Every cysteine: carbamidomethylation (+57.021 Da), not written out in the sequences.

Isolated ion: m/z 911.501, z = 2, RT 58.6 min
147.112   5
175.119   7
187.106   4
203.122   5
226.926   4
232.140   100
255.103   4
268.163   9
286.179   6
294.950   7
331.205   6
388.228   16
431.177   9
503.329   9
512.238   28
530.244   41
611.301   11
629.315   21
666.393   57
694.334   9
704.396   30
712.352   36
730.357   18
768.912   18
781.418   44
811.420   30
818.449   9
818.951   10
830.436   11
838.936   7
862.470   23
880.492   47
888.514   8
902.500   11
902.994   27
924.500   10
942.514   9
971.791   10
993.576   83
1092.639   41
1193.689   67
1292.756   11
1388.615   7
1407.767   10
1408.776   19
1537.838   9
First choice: VSVEDVTVLVDYTVRK
Estimated confidence: 99%
Modified residues: none
Calculated mass: 1820.9884 Da
Explained intensity: 75%
Bonds covered: 12 of 15
Protein match: Receptor-type tyrosine-protein phosphatase alpha (PTPRA, P18433)
Protein positions: 367-382
Species: Homo sapiens
Order taken from the database: V1-S2, T13-R15
Peak annotations:
147.112   5 "y(1)"
175.119   7 "?"
187.106   4 "b(2)"
203.122   5 "?"
226.926   4 "?"
232.140   100 "?"
255.103   4 "?"
268.163   9 "b(3)-H2O"
286.179   6 "b(3)"
294.950   7 "?"
331.205   6 "?"
388.228   16 "?"
431.177   9 "SVED internal"
503.329   9 "y(4)"
512.238   28 "b(5)-H2O"
530.244   41 "b(5)"
611.301   11 "b(6)-H2O"
629.315   21 "b(6)"
666.393   57 "y(5)"
694.334   9 "?"
704.396   30 "y(12)++"
712.352   36 "b(7)-H2O"
730.357   18 "b(7)"
768.912   18 "y(13)++"
781.418   44 "y(6)"
811.420   30 "b(8)-H2O"
818.449   9 "y(14)++"
818.951   10 "y(14)++ isotope"
830.436   11 "?"
838.936   7 "?"
862.470   23 "y(7)-H2O"
880.492   47 "y(7)"
888.514   8 "?"
902.500   11 "p-H2O++"
902.994   27 "p-NH3++"
924.500   10 "b(9)-H2O"
942.514   9 "b(9)"
971.791   10 "?"
993.576   83 "y(8)"
1092.639   41 "y(9)"
1193.689   67 "y(10)"
1292.756   11 "y(11)"
1388.615   7 "?"
1407.767   10 "?"
1408.776   19 "?"
1537.838   9 "?"

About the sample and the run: The sample was prepared from Homo sapiens. Cleaved with trypsin. Fragmentation technique: HCD.